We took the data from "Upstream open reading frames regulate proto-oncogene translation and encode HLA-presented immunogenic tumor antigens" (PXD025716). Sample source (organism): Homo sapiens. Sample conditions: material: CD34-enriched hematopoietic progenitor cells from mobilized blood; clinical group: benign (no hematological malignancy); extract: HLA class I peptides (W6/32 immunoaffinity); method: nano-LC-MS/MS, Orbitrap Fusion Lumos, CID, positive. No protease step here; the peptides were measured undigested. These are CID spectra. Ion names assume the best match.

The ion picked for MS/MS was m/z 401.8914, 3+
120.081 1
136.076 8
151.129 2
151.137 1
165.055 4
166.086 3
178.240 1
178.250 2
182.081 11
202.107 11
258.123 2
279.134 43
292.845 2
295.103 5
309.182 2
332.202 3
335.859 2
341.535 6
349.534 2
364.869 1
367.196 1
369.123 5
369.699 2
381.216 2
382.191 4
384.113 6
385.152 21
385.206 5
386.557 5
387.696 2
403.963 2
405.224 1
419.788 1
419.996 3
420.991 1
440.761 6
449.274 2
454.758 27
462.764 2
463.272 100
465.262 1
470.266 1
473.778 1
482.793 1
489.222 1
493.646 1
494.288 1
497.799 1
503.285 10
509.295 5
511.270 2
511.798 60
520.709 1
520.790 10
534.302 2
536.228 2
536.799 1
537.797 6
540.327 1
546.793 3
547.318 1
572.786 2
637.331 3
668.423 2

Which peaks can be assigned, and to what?
136.076 (Imm-Y), 182.081 (y1), 258.123 (b2), 279.134 (y2), 381.216 (y6++), 405.224 (b7-NH3++), 454.758 (b8-NH3++), 463.272 (b8++), 465.262 (y8-NH3++), 473.778 (y8++), 503.285 (b9-NH3++), 509.295 (y9++), 511.798 (b9++)

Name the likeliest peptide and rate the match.
WAKGIRNVPY, probability 0.98

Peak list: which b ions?
b2, b8 and b9.

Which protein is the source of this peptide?
Large ribosomal subunit protein eL31 (RPL31, P62899), residues 73 to 82.